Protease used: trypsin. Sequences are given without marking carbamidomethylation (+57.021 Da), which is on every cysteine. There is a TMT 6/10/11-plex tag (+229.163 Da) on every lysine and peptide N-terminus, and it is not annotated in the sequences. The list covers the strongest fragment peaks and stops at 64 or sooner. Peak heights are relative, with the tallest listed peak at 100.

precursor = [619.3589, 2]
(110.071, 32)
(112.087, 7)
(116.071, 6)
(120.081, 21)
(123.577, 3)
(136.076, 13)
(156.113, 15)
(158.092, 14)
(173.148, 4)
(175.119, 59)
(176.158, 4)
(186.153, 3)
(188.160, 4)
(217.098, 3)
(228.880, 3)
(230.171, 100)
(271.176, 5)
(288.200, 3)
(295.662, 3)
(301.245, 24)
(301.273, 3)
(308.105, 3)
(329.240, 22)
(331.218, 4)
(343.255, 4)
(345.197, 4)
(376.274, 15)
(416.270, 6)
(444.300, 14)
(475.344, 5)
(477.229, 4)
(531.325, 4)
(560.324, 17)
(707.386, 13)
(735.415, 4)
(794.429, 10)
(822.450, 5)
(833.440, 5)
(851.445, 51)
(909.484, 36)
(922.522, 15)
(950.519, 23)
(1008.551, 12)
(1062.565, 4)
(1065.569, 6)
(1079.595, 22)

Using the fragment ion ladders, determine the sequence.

Neutral precursor mass: 1236.703 Da, from m/z 619.3589 at charge 2+.

Reading from the C-terminal end, the y series starts at water plus a proton (19.018):
y1 175.119: +156.101 = R
y2 288.200: +113.081 = L/I
y? 444.300: +156.100 = a gap (could be R, or G + V, in either order)
y? 531.325: +87.025 = S
y? 735.415: +204.090 = a gap (could be F + G, in either order)
y? 822.450: +87.035 = S
y? 909.484: +87.034 = S
Step from the final y ion to the whole peptide (MH+): 328.23 = V with the terminal +229.16

b ladder from the N-terminus, baseline proton = 1.007:
b1 329.240: +328.233 = V with the terminal +229.16
b2 416.270: +87.030 = S
b4 560.324: +144.054 = a gap (could be G + S, in either order)
b5 707.386: +147.062 = F
b6 794.429: +87.043 = S
b7 851.445: +57.016 = G
b8 950.519: +99.074 = V
(MH+ - H2O) less the final b ion: 269.18 = a gap (could be L/I + R, in either order)

Between the cleavages of b 560.324 and y 735.415, by the precursor mass: 57.02 = G

The matching sequence is VSSGFSGVIR, which has a calculated mass of 1236.703 Da. The ladders do not distinguish L from I.

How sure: 99%
Assignments:
175.119,y1 +R
288.200,y2 +I
444.300,y4 +GV
531.325,y5 +S
735.415,y7 +GF
822.450,y8 +S
909.484,y9 +S
329.240,b1 +V
416.270,b2 +S
560.324,b4 +SG
707.386,b5 +F
794.429,b6 +S
851.445,b7 +G
950.519,b8 +V
158.092,y1-17
271.176,y2-17
833.440,b7-18
301.245,a1
922.522,a8
112.087,immonium R-17
120.081,immonium F
230.171,tag ion